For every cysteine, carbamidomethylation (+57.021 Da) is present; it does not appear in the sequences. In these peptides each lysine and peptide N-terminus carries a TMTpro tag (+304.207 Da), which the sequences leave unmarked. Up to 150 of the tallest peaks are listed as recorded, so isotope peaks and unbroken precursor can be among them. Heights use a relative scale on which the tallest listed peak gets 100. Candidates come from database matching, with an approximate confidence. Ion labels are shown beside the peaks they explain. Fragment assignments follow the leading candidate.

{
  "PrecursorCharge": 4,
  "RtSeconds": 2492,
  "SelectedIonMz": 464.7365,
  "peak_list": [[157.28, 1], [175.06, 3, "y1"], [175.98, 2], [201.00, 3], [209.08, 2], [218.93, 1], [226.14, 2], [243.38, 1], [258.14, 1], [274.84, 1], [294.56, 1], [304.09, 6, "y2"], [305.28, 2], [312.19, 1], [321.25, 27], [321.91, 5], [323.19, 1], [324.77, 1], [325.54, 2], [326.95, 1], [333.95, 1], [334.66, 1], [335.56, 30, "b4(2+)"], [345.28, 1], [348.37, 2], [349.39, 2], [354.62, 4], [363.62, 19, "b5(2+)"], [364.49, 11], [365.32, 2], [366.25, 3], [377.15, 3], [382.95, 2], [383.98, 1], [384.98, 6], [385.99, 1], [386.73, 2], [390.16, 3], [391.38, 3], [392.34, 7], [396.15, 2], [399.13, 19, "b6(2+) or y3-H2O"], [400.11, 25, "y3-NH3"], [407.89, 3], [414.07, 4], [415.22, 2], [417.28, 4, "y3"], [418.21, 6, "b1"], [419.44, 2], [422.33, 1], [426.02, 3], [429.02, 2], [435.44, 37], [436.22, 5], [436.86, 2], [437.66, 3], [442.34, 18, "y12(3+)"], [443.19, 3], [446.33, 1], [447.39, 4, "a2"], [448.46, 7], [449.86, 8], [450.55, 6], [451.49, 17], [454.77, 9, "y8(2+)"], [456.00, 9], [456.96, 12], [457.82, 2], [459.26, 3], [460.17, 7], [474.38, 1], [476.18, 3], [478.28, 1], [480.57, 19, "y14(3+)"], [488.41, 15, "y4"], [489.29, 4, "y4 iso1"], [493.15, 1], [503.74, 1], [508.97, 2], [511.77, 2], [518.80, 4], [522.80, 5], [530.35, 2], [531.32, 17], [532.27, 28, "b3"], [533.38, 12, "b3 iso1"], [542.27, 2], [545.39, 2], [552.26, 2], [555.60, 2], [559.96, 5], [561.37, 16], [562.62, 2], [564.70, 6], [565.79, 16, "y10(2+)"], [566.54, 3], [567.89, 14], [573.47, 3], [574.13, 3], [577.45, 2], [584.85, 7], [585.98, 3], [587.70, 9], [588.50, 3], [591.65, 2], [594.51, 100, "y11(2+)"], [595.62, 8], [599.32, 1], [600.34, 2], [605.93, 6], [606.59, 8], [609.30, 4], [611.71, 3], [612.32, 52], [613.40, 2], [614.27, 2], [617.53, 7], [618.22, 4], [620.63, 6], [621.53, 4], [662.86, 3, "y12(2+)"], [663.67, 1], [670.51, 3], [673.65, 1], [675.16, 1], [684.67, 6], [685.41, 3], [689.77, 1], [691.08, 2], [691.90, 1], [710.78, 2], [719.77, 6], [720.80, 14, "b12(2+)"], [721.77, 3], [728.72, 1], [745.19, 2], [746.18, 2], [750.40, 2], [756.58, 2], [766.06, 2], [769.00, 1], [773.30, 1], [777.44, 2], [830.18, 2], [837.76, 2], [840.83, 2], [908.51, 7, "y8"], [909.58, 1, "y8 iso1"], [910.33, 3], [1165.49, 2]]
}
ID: IGGHGAEYGAEALER, carrying a sodium ion in place of a proton (+21.982 Da) at an undetermined site
Estimated confidence: 90%

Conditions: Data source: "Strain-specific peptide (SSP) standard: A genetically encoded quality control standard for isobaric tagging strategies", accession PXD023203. Sample organism: Mus musculus. Experimental condition: material: liver; mixed channels: liver from 8 mouse strains (129S1/SvImJ, A/J, C57BL/6J, CAST/EiJ, NOD/ShiLtJ, NZO/HlLtJ, PWK/PhJ, WSB/EiJ). Digest: trypsin. Setup: Orbitrap Eclipse, CID. Expect fragment mass errors of up to 0.5 m/z.